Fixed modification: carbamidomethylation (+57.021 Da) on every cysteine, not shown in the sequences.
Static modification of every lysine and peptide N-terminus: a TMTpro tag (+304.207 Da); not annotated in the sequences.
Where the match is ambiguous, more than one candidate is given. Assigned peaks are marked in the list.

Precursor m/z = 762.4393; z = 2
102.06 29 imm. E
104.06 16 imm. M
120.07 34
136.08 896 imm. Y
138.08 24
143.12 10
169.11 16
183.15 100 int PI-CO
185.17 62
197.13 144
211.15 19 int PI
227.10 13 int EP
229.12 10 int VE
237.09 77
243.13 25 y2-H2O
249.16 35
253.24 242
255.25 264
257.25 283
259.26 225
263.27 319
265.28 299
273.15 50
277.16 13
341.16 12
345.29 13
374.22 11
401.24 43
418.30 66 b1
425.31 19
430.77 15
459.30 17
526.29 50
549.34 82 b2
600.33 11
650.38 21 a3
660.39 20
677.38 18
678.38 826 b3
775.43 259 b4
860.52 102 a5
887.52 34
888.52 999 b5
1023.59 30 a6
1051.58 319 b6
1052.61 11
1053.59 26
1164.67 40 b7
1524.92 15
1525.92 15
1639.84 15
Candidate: LMEPIYLVEI (99%)
PTMs: only the fixed ones | Chemical formula: C66[13C]7H119N11[15N]2O19S | Error: -0.1 ppm | Bond coverage: 7 of 9 | Neutral mass: 1522.864 Da | Cleavage: one end was not made by the enzyme | Order taken from the database: V8-I10

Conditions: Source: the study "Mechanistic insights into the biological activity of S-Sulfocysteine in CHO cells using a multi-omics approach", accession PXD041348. Species: Cricetulus griseus. Sample details: run type: fraction series; strain: CHO-K1 GS; material: cells; extract: tryptic peptides, high pH reversed-phase fraction; fraction: fraction 3. Cleaved with trypsin. Instrument | timsTOF Pro.